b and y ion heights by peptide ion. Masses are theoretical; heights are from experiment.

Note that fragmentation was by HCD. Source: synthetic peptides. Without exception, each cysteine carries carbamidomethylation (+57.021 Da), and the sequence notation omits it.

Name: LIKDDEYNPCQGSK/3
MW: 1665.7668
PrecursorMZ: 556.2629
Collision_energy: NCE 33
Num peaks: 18
147.113 7 y1
227.175 7 b2
234.145 3 y2
291.166 7 y3
338.658 54 y6^2
395.679 2 y7^2
419.225 10 y4
470.297 2 b4
496.240 1 b8^2
579.255 18 y5
585.324 6 b5
676.308 100 y6
714.367 21 b6
720.807 5 y12^2
790.351 10 y7
877.430 9 b7
953.415 1 y8
991.473 3 b8

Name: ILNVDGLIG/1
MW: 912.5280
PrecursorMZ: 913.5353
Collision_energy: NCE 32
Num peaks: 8
189.123 5 y2
227.175 38 b2
341.218 100 b3
440.287 19 b4
555.314 13 b5
612.335 66 b6
725.419 41 b7
838.503 6 b8

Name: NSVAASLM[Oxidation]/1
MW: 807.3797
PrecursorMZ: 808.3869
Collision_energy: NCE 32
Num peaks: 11
166.053 100 y1
202.082 33 b2
279.137 66 y2
301.151 76 b3
366.169 40 y3
372.188 55 b4
437.206 20 y4
443.225 17 b5
508.244 15 y5
530.257 10 b6
607.312 7 y6

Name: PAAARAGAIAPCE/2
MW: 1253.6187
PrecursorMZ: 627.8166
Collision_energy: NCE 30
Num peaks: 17
148.060 3 y1
169.097 6 b2
240.134 1 b3
308.091 18 y2
333.688 2 b8^2
390.230 4 b9^2
405.144 100 y3
425.748 10 b10^2
467.272 2 b5
474.275 4 b11^2
476.181 13 y4
554.290 2 b12^2
666.368 5 b8
779.452 18 b9
850.489 83 b10
1086.536 3 y11
1157.573 2 y12

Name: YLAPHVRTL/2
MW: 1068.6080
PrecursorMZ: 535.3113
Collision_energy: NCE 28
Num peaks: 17
132.102 2 y1
277.155 60 b2
313.193 28 y5^2
348.192 17 b3
361.719 95 y6^2
389.251 7 y3
397.238 54 y7^2
419.240 3 b7^2
453.780 11 y8^2
469.764 3 b8^2
488.319 11 y4
582.303 1 b5
625.378 11 y5
681.372 2 b6
722.431 100 y6
793.468 63 y7
906.552 6 y8

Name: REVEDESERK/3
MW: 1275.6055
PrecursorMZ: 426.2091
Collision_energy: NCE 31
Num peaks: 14
147.113 33 y1
260.148 31 y4^2
286.151 42 b2
303.214 11 y2
382.183 9 y6^2
385.219 100 b3
432.257 27 y3
514.262 51 b4
519.289 69 y4
565.757 10 b9^2
629.289 98 b5
648.331 27 y5
758.332 10 b6
763.358 28 y6

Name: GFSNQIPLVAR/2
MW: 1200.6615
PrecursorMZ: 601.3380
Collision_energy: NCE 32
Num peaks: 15
175.119 5 y1
205.097 8 b2
246.156 7 y2
278.184 2 y5^2
292.129 4 b3
345.224 3 y3
406.172 2 b4
458.309 2 y4
534.231 3 b5
555.361 100 y5
647.315 2 b6
668.445 25 y6
796.504 12 y7
910.547 7 y8
997.579 12 y9

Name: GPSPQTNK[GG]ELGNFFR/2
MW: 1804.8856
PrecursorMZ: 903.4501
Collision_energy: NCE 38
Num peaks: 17
155.081 52 b2
175.119 51 y1
242.114 28 b3
322.187 21 y2
339.166 4 b4
469.256 22 y3
583.299 21 y4
640.320 93 y5
753.404 100 y6
782.897 16 y12^2
882.447 88 y7
1124.585 45 y8
1238.628 56 y9
1339.675 92 y10
1467.734 14 y11
1564.787 28 y12
1651.819 16 y13

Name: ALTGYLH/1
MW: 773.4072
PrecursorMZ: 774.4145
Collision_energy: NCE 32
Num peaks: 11
156.077 100 y1
185.128 9 b2
269.161 66 y2
286.176 5 b3
343.198 12 b4
432.224 10 y3
489.246 15 y4
506.261 37 b5
590.293 22 y5
619.345 9 b6
703.377 3 y6

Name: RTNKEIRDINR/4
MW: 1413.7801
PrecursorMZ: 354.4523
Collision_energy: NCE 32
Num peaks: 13
175.119 54 y1
258.156 27 b2
289.162 26 y2
315.172 5 b5^2
337.191 15 y5^2
372.199 25 b3
393.733 100 y6^2
402.246 35 y3
458.254 68 y7^2
500.294 8 b4
517.273 27 y4
522.301 17 y8^2
579.323 7 y9^2